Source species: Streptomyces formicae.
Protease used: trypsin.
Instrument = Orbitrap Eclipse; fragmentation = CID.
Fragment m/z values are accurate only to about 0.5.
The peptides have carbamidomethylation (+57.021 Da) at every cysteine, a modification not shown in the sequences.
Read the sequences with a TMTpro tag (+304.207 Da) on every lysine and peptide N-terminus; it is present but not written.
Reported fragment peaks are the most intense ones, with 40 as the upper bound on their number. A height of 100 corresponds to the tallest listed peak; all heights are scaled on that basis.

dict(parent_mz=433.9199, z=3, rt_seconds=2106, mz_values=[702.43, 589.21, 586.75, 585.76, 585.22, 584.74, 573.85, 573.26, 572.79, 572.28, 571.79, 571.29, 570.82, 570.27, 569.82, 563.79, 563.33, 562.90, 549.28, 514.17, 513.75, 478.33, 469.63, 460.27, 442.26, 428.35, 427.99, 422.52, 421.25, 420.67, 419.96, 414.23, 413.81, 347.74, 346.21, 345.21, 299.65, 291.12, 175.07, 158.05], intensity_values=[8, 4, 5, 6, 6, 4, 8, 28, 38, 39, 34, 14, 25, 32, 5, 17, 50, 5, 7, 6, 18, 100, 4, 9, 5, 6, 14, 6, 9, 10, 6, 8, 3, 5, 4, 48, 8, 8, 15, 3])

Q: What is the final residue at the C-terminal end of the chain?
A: Arginine (R).

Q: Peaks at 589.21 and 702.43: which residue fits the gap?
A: The peaks are 113.22 apart, matching leucine or isoleucine (L/I) with residue mass 113.08.

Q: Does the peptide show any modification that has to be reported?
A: No.

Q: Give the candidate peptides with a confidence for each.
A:
1) HRIEDAVR (0.99)

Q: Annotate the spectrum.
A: 158.05 -> y1-NH3 | 175.07 -> y1 | 299.65 -> b2 2+ | 345.21 -> y3 | 414.23 -> a1 | 420.67 -> b4 2+ or y7-H2O 2+ | 427.99 -> precursor-H2O 3+ | 442.26 -> b1 | 460.27 -> y4 | 478.33 -> b5 2+ | 513.75 -> b6 2+ | 563.33 -> b7 2+ | 570.27 -> a2 | 589.21 -> y5 | 702.43 -> y6

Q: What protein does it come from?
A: Chaperonin GroEL (groL, A0ABY3WTB7), residues 392 to 399 (shared; other genes: 1).

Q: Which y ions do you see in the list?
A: y1, y3, y4, y5 and y6.

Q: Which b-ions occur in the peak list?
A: b1, b2, b5, b6 and b7.